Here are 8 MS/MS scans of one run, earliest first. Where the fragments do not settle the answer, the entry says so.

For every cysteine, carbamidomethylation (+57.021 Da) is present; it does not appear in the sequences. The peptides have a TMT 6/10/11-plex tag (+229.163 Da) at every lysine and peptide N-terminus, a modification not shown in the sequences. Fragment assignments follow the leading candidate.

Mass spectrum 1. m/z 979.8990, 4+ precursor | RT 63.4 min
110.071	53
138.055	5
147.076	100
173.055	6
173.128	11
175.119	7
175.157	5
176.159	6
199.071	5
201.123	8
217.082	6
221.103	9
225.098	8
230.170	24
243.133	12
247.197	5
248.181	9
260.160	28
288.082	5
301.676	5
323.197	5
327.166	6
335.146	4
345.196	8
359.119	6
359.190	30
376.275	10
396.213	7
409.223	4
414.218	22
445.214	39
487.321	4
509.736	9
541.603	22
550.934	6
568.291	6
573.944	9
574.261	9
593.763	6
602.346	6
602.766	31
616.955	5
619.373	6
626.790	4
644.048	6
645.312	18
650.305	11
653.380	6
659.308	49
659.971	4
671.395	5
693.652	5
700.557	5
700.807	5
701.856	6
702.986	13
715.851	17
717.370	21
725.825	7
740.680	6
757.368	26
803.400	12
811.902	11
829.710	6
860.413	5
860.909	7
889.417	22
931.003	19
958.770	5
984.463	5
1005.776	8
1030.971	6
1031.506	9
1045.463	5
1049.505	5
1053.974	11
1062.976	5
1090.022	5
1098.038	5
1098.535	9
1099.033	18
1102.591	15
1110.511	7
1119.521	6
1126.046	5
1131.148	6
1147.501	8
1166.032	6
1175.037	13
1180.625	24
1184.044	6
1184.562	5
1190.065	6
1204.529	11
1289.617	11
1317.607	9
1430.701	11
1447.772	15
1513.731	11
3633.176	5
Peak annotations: imm(H) (110.071), y1 (147.076), DG internal (173.055), SE-H2O internal (199.071), SE internal (217.082), HS internal (225.098), intact tag (230.170), y2-NH3 (243.133), y2 (260.160), DDG internal (288.082), b3++ (301.676), ADDG internal (359.119), b4++ (359.190), b6++ (445.214), b2 (487.321), b7++ (509.736), b8++ (574.261), b9-H2O++ (593.763), b3 (602.346), b9++ (602.766), b10-H2O++ (650.305), b10++ (659.308), b11++ (715.851), b4 (717.370), b5-NH3 (757.368), b6 (889.417), b17-H3PO4++ (1062.976), b18-H3PO4++ (1119.521), b8 (1147.501), b19-H3PO4++ (1184.044), b9 (1204.529), a10 (1289.617), b10 (1317.607), b11 (1430.701), b12-H3PO4 (1513.731)
Putative IDs:
- TRDDGDEEGLLT(ph)HSEEELEHS(ph)QDTDADDGALQ (confidence 45%)
- TRDDGDEEGLLT(ph)HSEEELEHSQDT(ph)DADDGALQ (confidence 25%)
- TRDDGDEEGLLTHS(ph)EEELEHS(ph)QDTDADDGALQ (confidence 10%)
- TRDDGDEEGLLTHS(ph)EEELEHSQDT(ph)DADDGALQ (confidence 5%)
The fragments leave the site open.

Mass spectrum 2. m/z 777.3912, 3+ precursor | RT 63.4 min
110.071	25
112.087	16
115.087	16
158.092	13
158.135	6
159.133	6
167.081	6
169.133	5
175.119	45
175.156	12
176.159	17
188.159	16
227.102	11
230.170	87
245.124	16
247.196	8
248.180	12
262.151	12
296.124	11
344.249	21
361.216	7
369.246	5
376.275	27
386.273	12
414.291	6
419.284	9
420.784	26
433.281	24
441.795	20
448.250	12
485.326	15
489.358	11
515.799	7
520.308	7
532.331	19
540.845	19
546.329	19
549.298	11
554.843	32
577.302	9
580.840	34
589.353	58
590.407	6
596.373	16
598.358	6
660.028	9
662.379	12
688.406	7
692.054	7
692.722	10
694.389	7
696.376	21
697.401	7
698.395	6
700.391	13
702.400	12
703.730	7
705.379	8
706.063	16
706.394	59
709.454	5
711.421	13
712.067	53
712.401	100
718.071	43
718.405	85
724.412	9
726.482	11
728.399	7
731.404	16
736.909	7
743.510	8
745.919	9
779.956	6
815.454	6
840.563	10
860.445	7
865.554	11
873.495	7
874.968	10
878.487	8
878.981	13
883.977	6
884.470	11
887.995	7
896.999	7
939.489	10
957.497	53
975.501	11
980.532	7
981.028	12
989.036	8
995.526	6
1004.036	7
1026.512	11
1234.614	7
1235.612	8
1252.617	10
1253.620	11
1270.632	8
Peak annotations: imm(R-NH3) (112.087), y1-NH3 (158.092), y1 (175.119), intact tag (230.170), y2-NH3 (245.124), y2 (262.151), y3 (361.216), b1 (386.273), b6-NH3++ (433.281), b6++ (441.795), y4 (448.250), b8-NH3++ (546.329), y5 (549.298), b8++ (554.843), b9-H3PO4++ (589.353), b4-NH3 (596.373), y6 (662.379), b11-H3PO4++ (702.400), b5-NH3 (709.454), b5 (726.482), y7-H3PO4 (731.404), y8-H3PO4 (860.445), b6-NH3 (865.554), y9-H3PO4 (957.497)
Putative IDs:
- RLGGLRPES(ph)PES(ph)LTSVSR (confidence 80%)
- RLGGLRPES(ph)PESLT(ph)SVSR (confidence 20%)
The fragments leave the site open.

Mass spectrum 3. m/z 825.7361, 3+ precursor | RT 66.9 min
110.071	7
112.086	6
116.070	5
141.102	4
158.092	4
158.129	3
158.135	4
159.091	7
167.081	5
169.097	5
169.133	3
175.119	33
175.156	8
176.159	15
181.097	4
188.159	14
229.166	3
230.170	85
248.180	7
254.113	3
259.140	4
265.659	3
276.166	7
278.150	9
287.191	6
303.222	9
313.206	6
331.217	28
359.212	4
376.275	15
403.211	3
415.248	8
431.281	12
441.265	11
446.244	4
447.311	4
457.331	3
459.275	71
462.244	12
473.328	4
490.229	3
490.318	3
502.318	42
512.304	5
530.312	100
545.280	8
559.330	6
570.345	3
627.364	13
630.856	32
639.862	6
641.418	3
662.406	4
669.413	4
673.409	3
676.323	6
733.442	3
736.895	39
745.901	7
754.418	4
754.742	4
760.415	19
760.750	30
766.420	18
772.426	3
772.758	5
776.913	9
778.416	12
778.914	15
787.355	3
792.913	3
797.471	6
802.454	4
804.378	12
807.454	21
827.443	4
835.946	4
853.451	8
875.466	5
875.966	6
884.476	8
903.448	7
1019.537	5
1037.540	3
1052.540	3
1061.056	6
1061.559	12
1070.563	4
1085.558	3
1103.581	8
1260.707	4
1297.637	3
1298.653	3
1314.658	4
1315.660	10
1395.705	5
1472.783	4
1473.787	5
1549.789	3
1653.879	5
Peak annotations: imm(R-NH3) (112.086), AP-CO internal (141.102), y1-NH3 (158.092), imm(W) (159.091), AP internal (169.097), y1 (175.119), intact tag (230.170), y2-NH3 (259.140), y2 (276.166), a1 (303.222), b1 (331.217), a2 (431.281), b2-H2O (441.265), KV internal (457.331), b2 (459.275), y3 (462.244), a3 (502.318), b3-H2O (512.304), b3 (530.312), y4-H3PO4 (545.280), PDK internal (570.345), b4 (627.364), y8-H3PO4++ (630.856), PDKV internal (669.413), y5-H3PO4 (676.323), y10-H3PO4++ (736.895), b10-H2O++ (778.416), b10-NH3++ (778.914), PDKVQ internal (797.471), y6-H3PO4 (804.378), b6-H3PO4 (807.454), y7-H3PO4 (903.448), b8-H3PO4 (1019.537), y8-H3PO4 (1260.707), y10-H3PO4 (1472.783), y10-H3PO4 isotope (1473.787)
Putative IDs:
- TQAPPT(ph)PDKVQMT(ph)WTR (confidence 99%)

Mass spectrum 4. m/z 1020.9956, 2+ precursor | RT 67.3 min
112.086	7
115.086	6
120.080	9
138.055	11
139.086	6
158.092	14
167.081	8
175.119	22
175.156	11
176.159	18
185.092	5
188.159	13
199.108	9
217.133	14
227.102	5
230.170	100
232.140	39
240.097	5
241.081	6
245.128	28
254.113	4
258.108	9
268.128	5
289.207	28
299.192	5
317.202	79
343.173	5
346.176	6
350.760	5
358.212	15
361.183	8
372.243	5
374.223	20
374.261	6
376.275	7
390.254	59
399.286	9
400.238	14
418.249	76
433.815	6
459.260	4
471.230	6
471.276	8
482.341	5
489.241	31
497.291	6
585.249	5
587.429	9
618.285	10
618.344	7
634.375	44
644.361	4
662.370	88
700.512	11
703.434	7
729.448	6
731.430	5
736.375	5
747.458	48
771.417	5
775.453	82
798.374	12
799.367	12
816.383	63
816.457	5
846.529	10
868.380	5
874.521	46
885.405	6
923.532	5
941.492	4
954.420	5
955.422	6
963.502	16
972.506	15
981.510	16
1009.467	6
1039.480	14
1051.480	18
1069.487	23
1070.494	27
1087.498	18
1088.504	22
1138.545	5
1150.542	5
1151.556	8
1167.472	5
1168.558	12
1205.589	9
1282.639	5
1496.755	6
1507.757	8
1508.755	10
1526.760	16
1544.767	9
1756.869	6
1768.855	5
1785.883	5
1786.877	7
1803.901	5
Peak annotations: imm(R-NH3) (112.086), imm(F) (120.080), y1-NH3 (158.092), PS-H2O internal (167.081), y1 (175.119), PS internal (185.092), TP internal (199.108), PF-CO internal (217.133), intact tag (230.170), y2 (232.140), EQ-H2O internal (240.097), PF internal (245.128), EQ internal (258.108), a1 (289.207), b1 (317.202), y3-H2O (343.173), TPF internal (346.176), PFI internal (358.212), y3 (361.183), a2 (390.254), b2-H2O (400.238), b2 (418.249), TPFI internal (459.260), y4-H2O (471.230), y4 (489.241), b3-H2O (497.291), PTEQE internal (585.249), y5 (618.285), a4 (634.375), b4-H2O (644.361), b4 (662.370), a5 (747.458), b5 (775.453), y7-H2O (798.374), y7 (816.383), a6 (846.529), b6 (874.521), y8-H3PO4 (885.405), y10-H3PO4 (1069.487), y10-H3PO4 isotope (1070.494), y10 (1167.472), y11-H3PO4 (1168.558)
Putative IDs:
- STPFIVPSS(ph)PTEQEGR (confidence 95%)

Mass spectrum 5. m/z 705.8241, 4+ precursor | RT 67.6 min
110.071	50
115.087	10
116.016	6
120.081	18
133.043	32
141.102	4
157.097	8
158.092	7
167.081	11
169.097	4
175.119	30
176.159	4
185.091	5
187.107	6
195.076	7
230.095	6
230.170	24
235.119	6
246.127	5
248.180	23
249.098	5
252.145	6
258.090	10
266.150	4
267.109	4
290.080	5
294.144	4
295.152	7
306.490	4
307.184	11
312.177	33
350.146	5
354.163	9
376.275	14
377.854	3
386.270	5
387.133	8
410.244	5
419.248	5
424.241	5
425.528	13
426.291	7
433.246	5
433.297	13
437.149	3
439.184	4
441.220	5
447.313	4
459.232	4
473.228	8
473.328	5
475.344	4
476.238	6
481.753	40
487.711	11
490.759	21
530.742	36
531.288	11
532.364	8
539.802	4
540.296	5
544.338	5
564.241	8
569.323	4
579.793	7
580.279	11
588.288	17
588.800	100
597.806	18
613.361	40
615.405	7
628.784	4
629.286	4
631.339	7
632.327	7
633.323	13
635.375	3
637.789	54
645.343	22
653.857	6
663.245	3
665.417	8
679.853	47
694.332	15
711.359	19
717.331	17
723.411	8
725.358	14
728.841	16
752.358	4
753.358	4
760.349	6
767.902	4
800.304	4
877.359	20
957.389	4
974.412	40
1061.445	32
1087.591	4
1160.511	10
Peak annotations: imm(H) (110.071), imm(F) (120.081), imm(C(cam)) (133.043), SP-CO internal (157.097), y1-NH3 (158.092), SP-H2O internal (167.081), VS-H2O internal (169.097), y1 (175.119), SP internal (185.091), VS internal (187.107), PC-CO internal (230.095), intact tag (230.170), PH internal (235.119), EH-H2O internal (249.098), PC internal (258.090), EH internal (267.109), CE internal (290.080), y2-NH3 (295.152), b4-H3PO4++ (307.184), y2 (312.177), PHD internal (350.146), b7+++ (354.163), b1 (386.270), PCE internal (387.133), b6-H3PO4++ (424.241), b9+++ (425.528), CEF internal (437.149), y6++ (439.184), y3 (441.220), b6++ (473.228), b7-H3PO4++ (481.753), y7++ (487.711), b7++ (530.742), b8-H3PO4++ (531.288), b3 (544.338), PHDVD internal (564.241), b8++ (580.279), y4 (588.288), b9-H3PO4++ (588.800), b4-H3PO4 (613.361), b9-H2O++ (628.784), b9-H2O++ isotope (629.286), b9++ (637.789), b10-H3PO4++ (645.343), PCEFE internal (663.245), b10++ (694.332), y5 (717.331), b11-H3PO4++ (725.358), PCEFEH internal (800.304), y6 (877.359), y7-NH3 (957.389), y7 (974.412), y8 (1061.445), y9 (1160.511)
Putative IDs:
- RSAS(ph)PHDVDLCLVSPCEFEHR (confidence 98%)

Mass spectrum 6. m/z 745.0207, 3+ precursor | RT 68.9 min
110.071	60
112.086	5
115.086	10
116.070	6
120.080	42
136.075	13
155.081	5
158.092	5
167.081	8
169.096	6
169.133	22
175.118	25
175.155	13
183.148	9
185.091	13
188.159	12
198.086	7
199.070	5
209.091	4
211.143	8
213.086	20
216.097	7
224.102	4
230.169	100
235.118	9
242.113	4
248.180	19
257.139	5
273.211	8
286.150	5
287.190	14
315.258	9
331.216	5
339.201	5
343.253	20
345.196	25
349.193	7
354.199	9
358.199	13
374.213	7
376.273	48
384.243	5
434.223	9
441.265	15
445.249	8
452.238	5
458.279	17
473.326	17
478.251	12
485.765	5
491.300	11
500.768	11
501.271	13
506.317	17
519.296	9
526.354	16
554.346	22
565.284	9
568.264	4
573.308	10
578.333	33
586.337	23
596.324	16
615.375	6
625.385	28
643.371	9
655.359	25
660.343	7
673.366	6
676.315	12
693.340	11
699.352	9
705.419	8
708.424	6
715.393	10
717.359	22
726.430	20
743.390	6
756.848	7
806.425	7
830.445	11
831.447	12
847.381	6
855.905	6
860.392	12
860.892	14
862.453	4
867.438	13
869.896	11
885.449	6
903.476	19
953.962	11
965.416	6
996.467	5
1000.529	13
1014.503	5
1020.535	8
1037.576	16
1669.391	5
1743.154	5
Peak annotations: imm(H) (110.071), imm(F) (120.080), intact tag (230.169), b1 (345.196), y4-H2O++ (349.193), y4++ (358.199), y1 (376.273), b2 (458.279), y2 (491.300), y3 (578.333), b3 (586.337), b4-H3PO4 (655.359), y4 (715.393), y5 (862.453), b6-H3PO4 (867.438), b6 (965.416), b7-H3PO4 (1014.503), y7 (1020.535)
Putative IDs:
- DLQS(ph)PDFTTGFHSDK (confidence 98%)

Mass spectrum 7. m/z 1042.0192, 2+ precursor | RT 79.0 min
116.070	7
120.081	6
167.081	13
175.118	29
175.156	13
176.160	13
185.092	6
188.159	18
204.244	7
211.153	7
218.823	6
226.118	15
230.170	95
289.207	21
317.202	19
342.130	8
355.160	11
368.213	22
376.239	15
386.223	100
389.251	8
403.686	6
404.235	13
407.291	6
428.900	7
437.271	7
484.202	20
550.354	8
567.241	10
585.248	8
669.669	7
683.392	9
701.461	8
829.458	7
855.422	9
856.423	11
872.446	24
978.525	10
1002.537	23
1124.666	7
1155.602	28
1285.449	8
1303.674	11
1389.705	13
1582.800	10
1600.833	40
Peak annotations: imm(F) (120.081), y1 (175.118), intact tag (230.170), a1 (289.207), b1 (317.202), PQE internal (355.160), b2-H3PO4 (386.223), y3 (389.251), b2 (484.202), PQEET internal (585.248), b5-H3PO4 (683.392), y7-NH3 (855.422), y7 (872.446), y10 (1155.602), y12 (1389.705), y14-NH3 (1582.800)
Putative IDs:
- SS(ph)PLSFPSVPQEETLR (confidence 95%)

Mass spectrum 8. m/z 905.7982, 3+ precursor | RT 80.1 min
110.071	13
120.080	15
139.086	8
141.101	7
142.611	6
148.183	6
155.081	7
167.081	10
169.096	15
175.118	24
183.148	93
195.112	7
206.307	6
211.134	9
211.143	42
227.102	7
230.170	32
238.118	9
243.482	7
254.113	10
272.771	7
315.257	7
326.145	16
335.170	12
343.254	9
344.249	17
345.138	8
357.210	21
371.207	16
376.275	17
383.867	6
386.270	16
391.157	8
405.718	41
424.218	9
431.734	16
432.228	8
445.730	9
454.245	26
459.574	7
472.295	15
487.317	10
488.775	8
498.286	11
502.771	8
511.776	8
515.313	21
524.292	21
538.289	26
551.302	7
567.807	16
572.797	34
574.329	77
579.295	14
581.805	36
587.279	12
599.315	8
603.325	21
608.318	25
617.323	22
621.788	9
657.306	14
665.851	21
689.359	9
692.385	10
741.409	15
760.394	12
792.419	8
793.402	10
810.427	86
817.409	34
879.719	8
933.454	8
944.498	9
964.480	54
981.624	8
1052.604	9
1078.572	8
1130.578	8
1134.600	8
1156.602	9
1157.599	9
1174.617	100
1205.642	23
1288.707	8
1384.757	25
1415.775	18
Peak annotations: imm(F) (120.080), PA-CO internal (141.101), PA internal (169.096), y1 (175.118), PI-CO internal (183.148), PP internal (195.112), PI internal (211.143), EP internal (227.102), intact tag (230.170), GADT internal (345.138), b4++ (371.207), b1 (386.270), FGAD internal (391.157), b5-H3PO4++ (405.718), PPASA internal (424.218), b6-H3PO4++ (454.245), a2 (487.317), b2-NH3 (498.286), b7-H3PO4++ (502.771), b2 (515.313), b8-H3PO4++ (538.289), y5 (574.329), y11-NH3++ (579.295), b9-H3PO4++ (581.805), b8++ (587.279), b10-H3PO4++ (617.323), b9-H2O++ (621.788), b10-H2O++ (657.306), b11-H3PO4++ (665.851), y6 (689.359), b4 (741.409), y7 (760.394), b5-H3PO4 (810.427), y8 (817.409), y9 (964.480), y11-H2O (1156.602), y11-NH3 (1157.599), y11 (1174.617), y13 (1384.757)
Putative IDs:
- REPES(ph)PPASAPIPLFGADTIGQR (confidence 99%)

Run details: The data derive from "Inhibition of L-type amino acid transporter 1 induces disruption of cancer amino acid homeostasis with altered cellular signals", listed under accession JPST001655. Sample source (organism): Homo sapiens. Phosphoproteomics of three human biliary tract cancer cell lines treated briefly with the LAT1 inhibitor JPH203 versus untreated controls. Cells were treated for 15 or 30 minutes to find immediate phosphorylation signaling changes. Tryptic phosphopeptides enriched by Fe(III)-IMAC, TMT 10-plex labeled, mixed, high pH C18 fractionated; nano LC-MS/MS on Q Exactive, MS2-based TMT quantitation. The sample: material: biliary tract cancer cells; strain: KKU-100; time: 30 min; extract: Fe(III)-IMAC phosphopeptide enrichment. Digestion enzyme: trypsin. The measurements were made on Q Exactive.